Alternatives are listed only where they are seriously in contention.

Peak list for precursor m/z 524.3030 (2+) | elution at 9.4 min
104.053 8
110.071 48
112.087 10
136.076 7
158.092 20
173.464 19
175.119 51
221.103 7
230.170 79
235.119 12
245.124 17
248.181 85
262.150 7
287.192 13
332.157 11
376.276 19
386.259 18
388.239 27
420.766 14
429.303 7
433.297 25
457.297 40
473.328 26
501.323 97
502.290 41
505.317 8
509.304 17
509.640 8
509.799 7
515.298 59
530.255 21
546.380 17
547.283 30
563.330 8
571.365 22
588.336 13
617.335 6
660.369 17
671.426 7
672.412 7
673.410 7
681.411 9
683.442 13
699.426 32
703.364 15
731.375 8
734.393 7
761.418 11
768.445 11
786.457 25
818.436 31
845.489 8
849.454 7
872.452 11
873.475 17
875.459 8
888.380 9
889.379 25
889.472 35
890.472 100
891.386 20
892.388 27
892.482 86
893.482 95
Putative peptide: (tmt)-GTLPTSSR [very strong]
Theoretical neutral mass: 1046.5923 Da
Share of listed intensity explained: 37%
Bond coverage: 6 of 7
Source protein: Phosphatase-like protein (CTHT_0021450, G0S3J2)
Residues: 444-451
Organism: Chaetomium thermophilum
Observed mass: 1046.591 Da
Order not shown by the fragments: P4-T5
Annotated peaks: [(175.119, "y1"), (262.150, "y2"), (547.283, "y5"), (660.369, "y6"), (761.418, "y7"), (287.192, "b1"), (388.239, "b2"), (501.323, "b3"), (699.426, "b5"), (786.457, "b6"), (158.092, "y1-NH3"), (245.124, "y2-NH3"), (332.157, "y3-NH3"), (530.255, "y5-NH3"), (681.411, "b5-H2O"), (768.445, "b6-H2O"), (473.328, "a3"), (671.426, "a5"), (515.298, "precursor-H2O++"), (112.087, "Imm-R-NH3"), (230.170, "cleaved tag")]

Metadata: Organism: Thermochaetoides thermophila. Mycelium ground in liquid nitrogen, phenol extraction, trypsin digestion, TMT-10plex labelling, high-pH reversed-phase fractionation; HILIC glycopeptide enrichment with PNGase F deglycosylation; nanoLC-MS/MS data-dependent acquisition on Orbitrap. Protease used: trypsin. The instrument in this experiment was Q Exactive Plus; ions were fragmented by HCD.